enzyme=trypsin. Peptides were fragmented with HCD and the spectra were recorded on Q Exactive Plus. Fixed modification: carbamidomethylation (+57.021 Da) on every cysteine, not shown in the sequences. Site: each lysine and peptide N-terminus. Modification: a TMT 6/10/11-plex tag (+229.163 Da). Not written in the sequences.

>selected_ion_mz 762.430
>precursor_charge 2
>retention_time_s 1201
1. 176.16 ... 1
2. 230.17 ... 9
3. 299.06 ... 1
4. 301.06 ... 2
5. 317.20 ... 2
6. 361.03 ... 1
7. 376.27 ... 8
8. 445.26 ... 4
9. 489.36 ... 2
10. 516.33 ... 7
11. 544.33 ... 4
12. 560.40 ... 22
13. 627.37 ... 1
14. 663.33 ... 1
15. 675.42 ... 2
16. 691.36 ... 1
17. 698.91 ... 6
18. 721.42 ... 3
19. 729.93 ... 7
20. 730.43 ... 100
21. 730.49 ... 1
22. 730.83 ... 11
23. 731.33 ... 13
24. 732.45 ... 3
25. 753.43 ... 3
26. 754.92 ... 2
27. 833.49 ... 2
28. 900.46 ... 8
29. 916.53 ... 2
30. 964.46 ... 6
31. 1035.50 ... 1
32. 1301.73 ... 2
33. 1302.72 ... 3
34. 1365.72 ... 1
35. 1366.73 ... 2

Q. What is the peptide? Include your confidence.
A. SQVM[+15.9949]TGN[+0.9840]AIK
ID confidence: 0.99

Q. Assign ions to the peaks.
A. 730.43 is precursor-CH4SO++ | 560.40 is y3 | 230.17 is intact tag | 376.27 is y1 | 900.46 is b7-CH4SO | 516.33 is a3 | 964.46 is b7 | 544.33 is b3 | 445.26 is b2 | 753.43 is precursor-H2O++ | 732.45 is y5 | 317.20 is b1 | 489.36 is y2 | 916.53 is y7-CH4SO | 675.42 is y4 | 833.49 is y6 | 627.37 is b4-CH4SO | 691.36 is b4 | 1035.50 is b8